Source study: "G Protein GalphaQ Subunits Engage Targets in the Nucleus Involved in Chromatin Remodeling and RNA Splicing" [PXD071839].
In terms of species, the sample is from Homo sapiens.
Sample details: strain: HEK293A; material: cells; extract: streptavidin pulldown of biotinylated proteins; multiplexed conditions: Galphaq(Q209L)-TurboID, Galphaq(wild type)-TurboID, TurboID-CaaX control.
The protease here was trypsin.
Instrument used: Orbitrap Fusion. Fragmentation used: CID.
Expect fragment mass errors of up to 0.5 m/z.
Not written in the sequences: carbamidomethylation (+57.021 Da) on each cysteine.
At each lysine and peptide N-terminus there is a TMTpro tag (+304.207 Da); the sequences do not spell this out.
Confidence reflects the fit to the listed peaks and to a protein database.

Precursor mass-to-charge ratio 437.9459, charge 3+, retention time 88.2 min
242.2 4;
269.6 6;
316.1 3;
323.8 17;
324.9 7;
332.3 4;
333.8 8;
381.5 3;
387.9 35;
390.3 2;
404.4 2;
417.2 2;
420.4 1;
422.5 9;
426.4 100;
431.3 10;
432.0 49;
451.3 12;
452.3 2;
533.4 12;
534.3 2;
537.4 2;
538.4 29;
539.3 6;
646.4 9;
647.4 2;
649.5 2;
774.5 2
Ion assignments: 269.6 is y2²⁺, 387.9 is b5²⁺, 404.4 is b1, 422.5 is b6-H2O²⁺, 426.4 is y5²⁺, 431.3 is b6²⁺, 451.3 is y1, 452.3 is y1 13C, 538.4 is y2, 539.3 is y2 13C, 774.5 is b5
Potential peptides:
#1 VGALESK: 0.99
Modified residues: only the fixed ones
Elemental formula: C46[13C]14H104N10[15N]4O17
Theoretical neutral mass: 1310.8055 Da
Mass error: +7.9 ppm
Neutral mass: 1310.816 Da